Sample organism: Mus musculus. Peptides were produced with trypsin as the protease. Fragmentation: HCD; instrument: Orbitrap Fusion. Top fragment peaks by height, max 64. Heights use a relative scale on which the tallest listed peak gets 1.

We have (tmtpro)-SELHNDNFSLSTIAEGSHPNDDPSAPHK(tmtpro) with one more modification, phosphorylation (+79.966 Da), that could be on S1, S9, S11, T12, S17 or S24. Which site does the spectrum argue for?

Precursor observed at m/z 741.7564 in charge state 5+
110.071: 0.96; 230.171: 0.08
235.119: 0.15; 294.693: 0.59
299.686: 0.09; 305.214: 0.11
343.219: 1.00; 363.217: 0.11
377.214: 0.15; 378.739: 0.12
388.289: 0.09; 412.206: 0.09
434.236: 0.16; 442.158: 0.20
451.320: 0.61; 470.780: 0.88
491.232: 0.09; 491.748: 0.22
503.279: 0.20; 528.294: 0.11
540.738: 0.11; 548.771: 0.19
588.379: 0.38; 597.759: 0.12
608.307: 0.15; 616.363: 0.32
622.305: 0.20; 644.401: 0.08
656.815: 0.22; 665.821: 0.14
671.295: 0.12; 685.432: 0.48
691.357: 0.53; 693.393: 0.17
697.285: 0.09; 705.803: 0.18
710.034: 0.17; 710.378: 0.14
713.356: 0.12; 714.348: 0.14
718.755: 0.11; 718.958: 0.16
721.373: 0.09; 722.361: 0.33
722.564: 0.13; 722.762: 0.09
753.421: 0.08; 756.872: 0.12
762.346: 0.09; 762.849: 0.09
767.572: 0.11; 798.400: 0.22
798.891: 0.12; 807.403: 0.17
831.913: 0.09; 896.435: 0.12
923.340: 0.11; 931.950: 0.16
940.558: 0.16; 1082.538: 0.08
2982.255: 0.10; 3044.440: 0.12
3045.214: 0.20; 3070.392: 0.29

The evidence from b6²⁺ at 540.738, b7²⁺ at 597.759 and b8²⁺ at 671.295 fits S1 and not S9. b6²⁺ at 540.738, b7²⁺ at 597.759 and b8²⁺ at 671.295: consistent with S1, not with S11. Checked against b6²⁺ at 540.738, b7²⁺ at 597.759 and b8²⁺ at 671.295: S1 fits, no fit for T12. Position of the modification: S1. Written out: (tmtpro)-S(ph)ELHNDNFSLSTIAEGSHPNDDPSAPHK(tmtpro).

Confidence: 99%
Fragment assignments: 110.071 immonium H; 235.119 internal-HP; 294.693 y2²⁺; 305.214 tag ion; 343.219 y3²⁺; 377.214 b4-H3PO4²⁺; 378.739 y4²⁺; 434.236 b5-H3PO4²⁺; 442.158 internal-PNDD; 451.320 y1; 470.780 y6²⁺; 491.748 b6-H3PO4²⁺; 503.279 b2-H3PO4; 528.294 y7²⁺; 540.738 b6²⁺; 548.771 b7-H3PO4²⁺; 588.379 y2; 597.759 b7²⁺; 616.363 b3-H3PO4; 622.305 b8-H3PO4²⁺; 665.821 b9-H3PO4²⁺; 671.295 b8²⁺; 685.432 y3; 691.357 y10²⁺; 705.803 b9-H2O²⁺; 722.361 b10-H3PO4²⁺; 753.421 b4-H3PO4; 762.346 b10-H2O²⁺; 762.849 b10-H2O²⁺ iso1; 831.913 y13²⁺; 896.435 y14²⁺; 931.950 y15²⁺; 940.558 y6; 1082.538 y18²⁺